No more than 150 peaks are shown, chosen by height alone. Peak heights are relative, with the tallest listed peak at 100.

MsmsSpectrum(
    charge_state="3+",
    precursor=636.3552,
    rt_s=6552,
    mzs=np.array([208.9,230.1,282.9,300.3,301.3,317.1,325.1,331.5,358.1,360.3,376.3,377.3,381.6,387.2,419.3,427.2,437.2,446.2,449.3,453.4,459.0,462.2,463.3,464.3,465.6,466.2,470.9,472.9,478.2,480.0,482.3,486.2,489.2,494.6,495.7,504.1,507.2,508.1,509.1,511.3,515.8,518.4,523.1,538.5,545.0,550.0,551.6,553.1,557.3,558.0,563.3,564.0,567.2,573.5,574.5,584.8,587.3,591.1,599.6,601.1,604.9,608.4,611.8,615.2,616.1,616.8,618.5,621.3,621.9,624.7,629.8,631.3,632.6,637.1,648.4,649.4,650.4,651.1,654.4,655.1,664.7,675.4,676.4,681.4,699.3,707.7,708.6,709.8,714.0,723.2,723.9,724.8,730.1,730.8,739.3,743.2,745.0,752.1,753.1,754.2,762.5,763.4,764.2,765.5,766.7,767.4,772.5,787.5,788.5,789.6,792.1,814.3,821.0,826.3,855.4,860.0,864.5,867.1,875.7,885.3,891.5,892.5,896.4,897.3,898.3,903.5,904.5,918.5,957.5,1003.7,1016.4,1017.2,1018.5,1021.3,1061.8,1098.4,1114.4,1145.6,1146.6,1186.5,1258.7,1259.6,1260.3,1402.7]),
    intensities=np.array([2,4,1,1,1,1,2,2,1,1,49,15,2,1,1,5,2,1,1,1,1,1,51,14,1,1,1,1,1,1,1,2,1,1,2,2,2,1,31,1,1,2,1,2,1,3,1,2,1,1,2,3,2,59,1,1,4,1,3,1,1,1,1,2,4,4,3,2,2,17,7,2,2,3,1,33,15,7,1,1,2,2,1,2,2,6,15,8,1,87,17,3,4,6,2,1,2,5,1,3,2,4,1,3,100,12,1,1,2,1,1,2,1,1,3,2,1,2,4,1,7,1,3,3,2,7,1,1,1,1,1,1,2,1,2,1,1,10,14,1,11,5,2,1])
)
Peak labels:
- y(1), 376.3
- y(1) isotope, 377.3
- y(2), 463.3
- y(2) isotope, 464.3
- b(8)^2+, 509.1
- b(9)^2+, 573.5
- b(10)^2+, 629.8
- y(3), 649.4
- y(3) isotope, 650.4
- b(5), 675.4
- b(11)^2+, 723.2
- y(4), 762.5
- b(12)^2+, 766.7
- b(6), 788.5
- b(6) isotope, 789.6
- y(5), 891.5
- y(5) isotope, 892.5
- b(7), 903.5
- b(7) isotope, 904.5
- b(9), 1145.6
- b(10), 1258.7
- b(10) isotope, 1259.6
Peptide: [+229.1629]-TTAGDIDIELWSK[+229.1629], probability 99%
Mods: a TMT 6/10/11-plex tag on the N-terminus and a TMT 6/10/11-plex tag on K13
Elemental formula: C80[13C]8H141N17[15N]2O27
Monoisotopic mass: 1906.0453 Da
Bond coverage: 8 of 12
Protein: Spliceosome-associated protein CWC27 homolog (CWC27, Q6UX04)
Taxon: Homo sapiens
Order not fixed by the main ion series: T1-D5

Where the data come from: Sample source (organism): Homo sapiens. The sample: fraction: 5. The digest was prepared with trypsin. These are CID spectra acquired on Orbitrap Fusion Lumos. MS2 resolution: low (0.5 m/z tolerance).